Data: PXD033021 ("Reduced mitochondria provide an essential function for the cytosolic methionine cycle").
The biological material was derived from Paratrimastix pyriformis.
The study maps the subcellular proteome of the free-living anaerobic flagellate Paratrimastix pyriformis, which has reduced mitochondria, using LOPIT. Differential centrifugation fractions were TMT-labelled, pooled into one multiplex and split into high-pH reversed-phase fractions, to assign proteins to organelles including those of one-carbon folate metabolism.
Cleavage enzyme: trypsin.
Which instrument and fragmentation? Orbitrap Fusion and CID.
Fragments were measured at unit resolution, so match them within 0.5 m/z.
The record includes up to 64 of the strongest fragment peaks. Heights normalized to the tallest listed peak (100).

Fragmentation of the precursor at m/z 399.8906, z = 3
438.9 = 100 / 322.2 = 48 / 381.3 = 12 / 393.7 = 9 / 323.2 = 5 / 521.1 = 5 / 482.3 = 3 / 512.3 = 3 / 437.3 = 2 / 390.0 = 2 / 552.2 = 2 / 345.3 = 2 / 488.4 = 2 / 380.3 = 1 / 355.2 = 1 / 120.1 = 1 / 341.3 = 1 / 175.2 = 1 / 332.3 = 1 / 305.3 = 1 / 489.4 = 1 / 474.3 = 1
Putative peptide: (+229.16)-RIFDDFR (confidence 0.99)
PTMs: a TMT 6/10/11-plex tag on the N-terminus | Elemental formula: C52[13C]4H85N14[15N]O14 | Calculated monoisotopic mass: 1196.6505 Da | Precursor error: -0.4 ppm | Explained intensity: 82% | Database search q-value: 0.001 | Measured neutral mass: 1196.650 Da | Order not shown by the fragments: R1-D4
Ions assigned:
322.2 y2
381.3 b4^2+
437.3 y3
438.9 b5^2+
482.3 b2-NH3
512.3 b6^2+